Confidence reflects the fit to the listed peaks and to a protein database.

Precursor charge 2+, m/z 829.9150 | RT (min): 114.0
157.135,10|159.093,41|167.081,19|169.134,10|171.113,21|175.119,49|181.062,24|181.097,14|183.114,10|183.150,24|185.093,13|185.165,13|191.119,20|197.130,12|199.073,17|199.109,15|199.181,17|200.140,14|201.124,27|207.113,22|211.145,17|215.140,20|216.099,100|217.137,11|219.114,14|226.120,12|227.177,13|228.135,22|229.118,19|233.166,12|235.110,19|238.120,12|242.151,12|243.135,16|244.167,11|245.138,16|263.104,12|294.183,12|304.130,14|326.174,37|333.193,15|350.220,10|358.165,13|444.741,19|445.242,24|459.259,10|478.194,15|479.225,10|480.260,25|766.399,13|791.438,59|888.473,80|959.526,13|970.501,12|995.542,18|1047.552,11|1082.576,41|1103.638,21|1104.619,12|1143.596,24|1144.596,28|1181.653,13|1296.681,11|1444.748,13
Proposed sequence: SQFDVSGFPTIFWK
Assignment confidence: confident
Lower-ranked matches: -
Modifications: none; Elemental formula: C81H111N17O21; Theoretical neutral mass: 1657.8140 Da; Precursor error: +0.8 ppm; Bonds covered: 8 of 13; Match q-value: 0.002; Protein: Protein disulfide-isomerase (erp57, Q587N3); Taxon: Bombyx mori; Residues whose order the peaks leave open: S1-Q2, G7-F8, P9-I11, W13-K14
Annotated peaks: 216.099 b2, 791.438 y6, 1082.576 y9, 159.093 imm. W, 480.260 y3, 995.542 y8, 199.073 b2-NH3, 333.193 y2, 478.194 b4, 1181.653 y10, 1296.681 y11, 459.259 FPTI internal

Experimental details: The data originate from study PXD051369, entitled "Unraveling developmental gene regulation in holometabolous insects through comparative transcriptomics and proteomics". Sampled organism(s): Bombyx mori. The sample: material: whole animal; time: pupa, day 3 post-pupation; stage: pupa. Digest: trypsin. Fragmentation was carried out by HCD, with Orbitrap Exploris 480 as the instrument.